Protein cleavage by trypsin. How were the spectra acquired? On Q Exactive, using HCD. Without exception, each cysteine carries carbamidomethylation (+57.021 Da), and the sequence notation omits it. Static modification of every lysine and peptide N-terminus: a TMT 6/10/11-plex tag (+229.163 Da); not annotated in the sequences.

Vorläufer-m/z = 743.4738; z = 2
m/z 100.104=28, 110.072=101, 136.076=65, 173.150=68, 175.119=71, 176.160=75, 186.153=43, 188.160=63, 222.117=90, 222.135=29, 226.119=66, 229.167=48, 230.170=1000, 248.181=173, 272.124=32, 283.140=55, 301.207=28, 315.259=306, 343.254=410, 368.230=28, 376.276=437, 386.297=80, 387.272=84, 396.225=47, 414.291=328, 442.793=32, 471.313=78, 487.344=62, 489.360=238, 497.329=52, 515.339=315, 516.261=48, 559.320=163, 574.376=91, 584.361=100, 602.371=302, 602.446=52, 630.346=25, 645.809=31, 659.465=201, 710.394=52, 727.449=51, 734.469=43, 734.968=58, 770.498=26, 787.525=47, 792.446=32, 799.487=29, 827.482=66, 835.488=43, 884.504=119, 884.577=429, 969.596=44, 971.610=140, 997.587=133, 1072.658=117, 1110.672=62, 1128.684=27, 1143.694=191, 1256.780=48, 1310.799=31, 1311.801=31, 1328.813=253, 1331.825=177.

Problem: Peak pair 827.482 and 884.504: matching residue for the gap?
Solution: Taking the difference yields 57.022, in agreement with glycine (G), residue mass 57.021.

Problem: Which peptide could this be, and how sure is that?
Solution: LATSPQGLLK
Conf.: secure
Alternatives: none close

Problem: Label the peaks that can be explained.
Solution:
  226.119 internal PQ
  230.170 intact tag
  283.140 internal PQG
  315.259 a1
  343.254 b1
  376.276 y1
  386.297 a2
  396.225 internal PQGL
  414.291 b2
  442.793 y6^2+
  487.344 a3
  489.360 y2
  497.329 b3-H2O
  515.339 b3
  574.376 a4
  584.361 b4-H2O
  602.371 b4
  602.446 y3
  659.465 y4
  734.469 parent-H2O^2+
  734.968 parent-NH3^2+
  770.498 y5-NH3
  787.525 y5
  799.487 a6
  827.482 b6
  884.504 b7
  884.577 y6
  969.596 a8
  971.610 y7
  997.587 b8
  1072.658 y8
  1110.672 b9
  1143.694 y9

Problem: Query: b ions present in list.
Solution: b1, b2, b3, b4, b6, b7, b8 and b9.